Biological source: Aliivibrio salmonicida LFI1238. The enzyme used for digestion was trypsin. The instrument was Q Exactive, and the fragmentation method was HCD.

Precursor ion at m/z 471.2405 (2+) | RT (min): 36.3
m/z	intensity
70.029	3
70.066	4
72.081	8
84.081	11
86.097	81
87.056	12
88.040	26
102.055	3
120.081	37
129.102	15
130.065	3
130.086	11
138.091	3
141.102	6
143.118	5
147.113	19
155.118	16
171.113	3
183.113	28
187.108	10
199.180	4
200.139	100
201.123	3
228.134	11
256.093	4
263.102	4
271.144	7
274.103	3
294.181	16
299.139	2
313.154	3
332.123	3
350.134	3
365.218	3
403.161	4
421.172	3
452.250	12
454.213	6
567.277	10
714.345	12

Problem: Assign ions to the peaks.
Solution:
m/z 147.113: y1
m/z 294.181: y2
m/z 365.218: y3
m/z 452.250: y4
m/z 567.277: y5
m/z 714.345: y6
m/z 228.134: b2
m/z 129.102: y1-H2O
m/z 130.086: y1-NH3
m/z 87.056: a1
m/z 200.139: a2
m/z 256.093: internal-DSA-H2O
m/z 263.102: internal-FD
m/z 274.103: internal-DSA
m/z 332.123: internal-FDS-H2O
m/z 350.134: internal-FDS
m/z 421.172: internal-FDSA
m/z 84.081: Imm-K-NH3
m/z 86.097: Imm-L/I
m/z 88.040: Imm-D
m/z 120.081: Imm-F

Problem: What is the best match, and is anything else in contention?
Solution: NLFDSAFK (prob. 99%)